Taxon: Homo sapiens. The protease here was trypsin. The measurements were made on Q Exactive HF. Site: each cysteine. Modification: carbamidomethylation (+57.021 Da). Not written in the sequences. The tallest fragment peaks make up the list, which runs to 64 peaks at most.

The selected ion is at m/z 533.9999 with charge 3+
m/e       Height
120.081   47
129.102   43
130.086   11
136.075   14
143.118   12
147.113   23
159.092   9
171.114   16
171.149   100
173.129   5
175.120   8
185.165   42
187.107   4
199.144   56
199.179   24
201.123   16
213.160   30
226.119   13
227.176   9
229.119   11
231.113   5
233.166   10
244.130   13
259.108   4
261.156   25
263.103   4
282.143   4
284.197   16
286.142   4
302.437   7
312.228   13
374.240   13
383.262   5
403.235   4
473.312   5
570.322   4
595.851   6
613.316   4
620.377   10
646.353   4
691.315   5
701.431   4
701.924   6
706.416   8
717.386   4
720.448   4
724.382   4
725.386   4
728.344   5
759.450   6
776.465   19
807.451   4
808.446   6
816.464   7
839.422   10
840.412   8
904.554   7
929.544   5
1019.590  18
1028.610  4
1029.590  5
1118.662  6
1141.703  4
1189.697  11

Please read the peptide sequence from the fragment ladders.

The precursor, m/z 533.9999 with charge state 3+, has neutral mass 1598.978 Da.

Starting from water plus a proton (19.018), the y series reads from the C-terminus:
y1 147.113: +128.095 = K
y2 261.156: +114.043 = N
y3 374.240: +113.084 = L/I
y4 473.312: +99.072 = V
y5 620.377: +147.065 = F
y? 776.465: +156.088 = a gap that could be R, or G + V
y? 904.554: +128.089 = K
y? 1019.590: +115.036 = D
y? 1118.662: +99.072 = V
y? 1189.697: +71.035 = A
Taking the last y ion from MH+ leaves 410.29 = a gap that this step does not resolve

b ladder (N-terminus first), start = proton (1.007):
b2 199.144: +198.137 = a gap consistent with V + V
b3 312.228: +113.084 = L/I

Between the cleavages of b 312.228 and y 1189.697, by the precursor mass: 99.07 = V

Partial sequence: {198.137}LVAVDK{156.088}FVLNK. I and L are not distinguished.

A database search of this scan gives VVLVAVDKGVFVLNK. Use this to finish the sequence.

198.137 = VV (calculated 198.137)
156.088 = GV (calculated 156.090)
Peptide mass: 1598.976 Da (calculated).

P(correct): 99%
Fragment ions: immonium F 120.081; y1-H2O 129.102; y1-NH3 130.086; internal-VA-CO 143.118; y1 147.113; internal-VA 171.114; a2 171.149; internal-VL-CO 185.165; b2 199.144; internal-VL 213.160; y2-NH3 244.130; y2 261.156; internal-LVA 284.197; internal-AVD 286.142; b3 312.228; y3 374.240; internal-VLVA 383.262; internal-GVFV 403.235; y4 473.312; y5 620.377; y13²⁺ 701.431; y7-NH3 759.450; y7 776.465; y8 904.554; y9 1019.590; y10 1118.662; y11 1189.697